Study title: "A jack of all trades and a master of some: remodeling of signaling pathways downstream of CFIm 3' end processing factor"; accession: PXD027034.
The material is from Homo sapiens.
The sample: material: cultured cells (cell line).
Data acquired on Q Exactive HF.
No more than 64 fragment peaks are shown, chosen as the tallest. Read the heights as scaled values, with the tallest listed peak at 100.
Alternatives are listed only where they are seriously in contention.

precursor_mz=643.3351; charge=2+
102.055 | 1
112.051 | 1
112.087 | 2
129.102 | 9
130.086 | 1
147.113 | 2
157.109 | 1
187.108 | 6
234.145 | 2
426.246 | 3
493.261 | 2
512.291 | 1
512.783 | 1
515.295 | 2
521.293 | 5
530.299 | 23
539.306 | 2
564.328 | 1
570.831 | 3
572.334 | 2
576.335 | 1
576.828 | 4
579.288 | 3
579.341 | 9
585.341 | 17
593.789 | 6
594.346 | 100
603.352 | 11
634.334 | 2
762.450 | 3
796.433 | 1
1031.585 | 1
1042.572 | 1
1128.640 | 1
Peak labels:
mz,ion
147.113,y1 +K
234.145,y2 +S
493.261,y5 +AST
762.450,y7 +LR
129.102,y1-H2O
130.086,y1-NH3
1031.585,y10-H3PO4
426.246,b4-H3PO4
521.293,b10-H3PO4(2+)
594.346,parent-H3PO4(2+)
634.334,parent-H2O(2+)
112.087,immonium R-NH3
Proposed peptide: RLSS[Phospho]LRASTSK
Confidence: likely
Not ruled out: RLS[Phospho]SLRASTSK, long shot
Protein match: Small ribosomal subunit protein eS6 (RPS6, P62753)
Position in protein: 233-243
Organism: Homo sapiens
Neutral mass: 1284.656 Da